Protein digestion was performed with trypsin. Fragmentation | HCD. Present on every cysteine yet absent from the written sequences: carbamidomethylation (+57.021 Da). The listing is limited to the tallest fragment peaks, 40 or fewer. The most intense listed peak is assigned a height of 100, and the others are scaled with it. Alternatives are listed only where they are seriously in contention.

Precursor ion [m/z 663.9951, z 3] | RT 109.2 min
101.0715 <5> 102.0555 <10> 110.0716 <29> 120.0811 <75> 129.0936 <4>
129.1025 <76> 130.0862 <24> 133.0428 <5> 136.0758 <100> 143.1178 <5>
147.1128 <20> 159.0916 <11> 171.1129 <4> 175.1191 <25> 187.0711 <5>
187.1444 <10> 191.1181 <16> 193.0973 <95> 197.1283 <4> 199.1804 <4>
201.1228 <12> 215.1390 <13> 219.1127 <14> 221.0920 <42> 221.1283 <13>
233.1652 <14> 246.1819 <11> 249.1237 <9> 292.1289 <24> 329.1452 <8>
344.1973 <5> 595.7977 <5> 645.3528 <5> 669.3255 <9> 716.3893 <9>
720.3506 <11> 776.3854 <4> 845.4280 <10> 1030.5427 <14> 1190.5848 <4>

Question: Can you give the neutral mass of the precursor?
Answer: Take the m/z, subtract 1.00728, multiply what remains by 3, and you get 1988.963 Da.

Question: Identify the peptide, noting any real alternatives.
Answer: GYAFITFCGKEAAQEAVK
Conf.: 99%

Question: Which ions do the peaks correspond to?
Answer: 147.11 -> y1 +K; 246.18 -> y2 +V; 645.35 -> y6; 716.39 -> y7 +A; 845.43 -> y8 +E; 1030.54 -> y10 +GK; 1190.58 -> y11 +C; 595.80 -> y11++; 669.33 -> y12++ +F; 776.39 -> y14++ +IT; 221.09 -> b2 +GY; 292.13 -> b3 +A; 129.10 -> y1-H2O; 130.09 -> y1-NH3; 193.10 -> a2; 143.12 -> int. AV-CO; 171.11 -> int. AV; 187.14 -> int. IT-CO; 191.12 -> int. AF-CO; 197.13 -> int. IT-H2O; 215.14 -> int. IT; 219.11 -> int. AF; 221.13 -> int. TF-CO; 249.12 -> int. TF; 329.15 -> int. AQE; 101.07 -> Q immonium; 102.06 -> E immonium; 120.08 -> F immonium; 133.04 -> C(cam) immonium; 136.08 -> Y immonium

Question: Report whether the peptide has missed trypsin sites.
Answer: No cut occurred after K10, so the count is 1.

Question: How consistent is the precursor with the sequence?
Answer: The deviation from the calculated m/z of 663.9961 is -1.6 ppm.